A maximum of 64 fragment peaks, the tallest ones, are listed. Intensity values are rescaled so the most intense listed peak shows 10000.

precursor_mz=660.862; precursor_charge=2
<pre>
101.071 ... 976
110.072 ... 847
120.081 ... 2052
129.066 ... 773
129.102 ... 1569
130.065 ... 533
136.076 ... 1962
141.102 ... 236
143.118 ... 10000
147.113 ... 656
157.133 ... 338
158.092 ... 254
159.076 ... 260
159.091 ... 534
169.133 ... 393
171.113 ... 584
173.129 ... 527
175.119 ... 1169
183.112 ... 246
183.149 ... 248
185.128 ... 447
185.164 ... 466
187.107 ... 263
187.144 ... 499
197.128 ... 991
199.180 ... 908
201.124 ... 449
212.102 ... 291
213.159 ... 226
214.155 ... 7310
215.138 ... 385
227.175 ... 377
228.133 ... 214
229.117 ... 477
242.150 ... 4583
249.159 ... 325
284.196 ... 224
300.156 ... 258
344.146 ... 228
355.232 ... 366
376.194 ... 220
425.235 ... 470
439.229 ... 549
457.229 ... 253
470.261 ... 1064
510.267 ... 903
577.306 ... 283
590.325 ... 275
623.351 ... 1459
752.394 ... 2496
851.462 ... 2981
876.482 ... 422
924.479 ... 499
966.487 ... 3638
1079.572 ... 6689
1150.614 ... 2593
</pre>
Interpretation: (+57.02)-LALDVEIATYR
Reliability: moderate, 80%
Alternative assignments: other [very weak, 20%]
Measured neutral mass: 1319.709 Da
Peak assignments:
| m/z | ion |
|---|---|
| 175.119 | y1 |
| 439.229 | y3 |
| 510.267 | y4 |
| 623.351 | y5 |
| 752.394 | y6 |
| 851.462 | y7 |
| 966.487 | y8 |
| 1079.572 | y9 |
| 1150.614 | y10 |
| 171.113 | b1 |
| 242.150 | b2 |
| 355.232 | b3 |
| 470.261 | b4 |
| 158.092 | y1-NH3 |
| 143.118 | a1 |
| 214.155 | a2 |
| 157.133 | AL-CO internal |
| 185.128 | AL internal |
| 201.124 | LD-CO internal |
| 229.117 | LD internal |
| 300.156 | ALD internal |
| 344.146 | DVE internal |
| 457.229 | LDVE internal |
| 136.076 | imm Y |

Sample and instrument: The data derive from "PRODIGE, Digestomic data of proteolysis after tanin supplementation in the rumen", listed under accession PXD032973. Sample: Medicago x varia. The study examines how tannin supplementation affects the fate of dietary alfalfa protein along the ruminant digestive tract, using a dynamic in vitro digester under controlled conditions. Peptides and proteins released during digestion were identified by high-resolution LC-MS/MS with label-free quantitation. Protease used: trypsin.